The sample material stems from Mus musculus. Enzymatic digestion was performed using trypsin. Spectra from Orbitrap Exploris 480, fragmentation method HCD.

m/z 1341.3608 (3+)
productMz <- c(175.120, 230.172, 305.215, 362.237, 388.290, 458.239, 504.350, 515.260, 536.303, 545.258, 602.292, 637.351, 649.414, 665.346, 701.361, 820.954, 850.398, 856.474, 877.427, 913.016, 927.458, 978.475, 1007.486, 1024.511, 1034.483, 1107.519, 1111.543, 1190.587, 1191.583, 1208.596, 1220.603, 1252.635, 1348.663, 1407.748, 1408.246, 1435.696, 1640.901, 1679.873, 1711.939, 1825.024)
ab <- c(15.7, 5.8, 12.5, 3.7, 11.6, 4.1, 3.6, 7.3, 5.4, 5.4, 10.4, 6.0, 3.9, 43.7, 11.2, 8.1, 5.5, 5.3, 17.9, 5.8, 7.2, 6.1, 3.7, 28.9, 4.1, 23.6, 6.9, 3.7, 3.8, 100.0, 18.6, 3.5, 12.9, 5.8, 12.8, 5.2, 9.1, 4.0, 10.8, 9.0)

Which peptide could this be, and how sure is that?
* [TMTpro]-GSSEPDTEIQSGGGTEVYVLAK[TMTpro]PSPPEVSGPADR [0.99]

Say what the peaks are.
175.120 y1 | 305.215 tag ion | 362.237 b1 | 458.239 y4 | 504.350 int. AK[TMTpro] | 515.260 y5 | 536.303 b3 | 602.292 y6 | 637.351 a4 | 665.346 b4 | 701.361 y7 | 820.954 y13(2+) | 856.474 y14(2+) | 877.427 b6 | 913.016 y15(2+) | 927.458 y9 | 978.475 b7 | 1007.486 y10-17 | 1024.511 y10 | 1107.519 b8 | 1111.543 y11 | 1190.587 y12-18 | 1191.583 y12-18 isotope | 1208.596 y12 | 1220.603 b9 | 1348.663 b10 | 1407.748 b22(2+) | 1408.246 b22(2+) isotope | 1435.696 b11 | 1640.901 y13 | 1711.939 y14 | 1825.024 y15

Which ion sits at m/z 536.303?
m/z 536.303 represents b3, namely the first 3 residues (GSS), charge 1+.

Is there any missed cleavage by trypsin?
No, none.